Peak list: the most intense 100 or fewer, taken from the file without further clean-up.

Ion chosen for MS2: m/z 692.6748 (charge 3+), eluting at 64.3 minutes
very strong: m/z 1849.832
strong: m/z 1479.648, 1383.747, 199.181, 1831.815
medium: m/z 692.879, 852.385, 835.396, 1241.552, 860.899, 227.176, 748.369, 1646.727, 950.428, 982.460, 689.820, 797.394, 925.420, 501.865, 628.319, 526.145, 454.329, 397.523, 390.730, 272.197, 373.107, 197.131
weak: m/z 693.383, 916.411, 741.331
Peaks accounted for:
y6	748.37
y7 +S	835.40
y8 +D	950.43
y10 +YQ	1241.55
y12 +TH	1479.65
y14++ +QI	860.90
y15 +E	1849.83
y15++	925.42
b2 +LL	227.18
y14-NH3++	852.39
y15-H2O	1831.82
y15-H2O++	916.41
a2	199.18
Putative peptide: LLEQITHYQDSPSC(+57.02)KEK [90%]
Molecular formula: C89H142N24O31S | Calculated mass: 2074.9994 Da | Share of listed intensity explained: 67% | Cleavages seen: 7 of 16 | Measured neutral mass: 2075.003 Da

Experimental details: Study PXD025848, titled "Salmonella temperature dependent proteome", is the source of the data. The sample under study is from Salmonella enterica subsp. enterica serovar Typhimurium str. 14028S. Recorded for this sample: strain: 14028s (NCTC 12023); genotype: wild type; material: whole cell lysate; treatment: growth temperature 20 °C; medium: LB medium. Cleaved with trypsin. MS used: Q Exactive.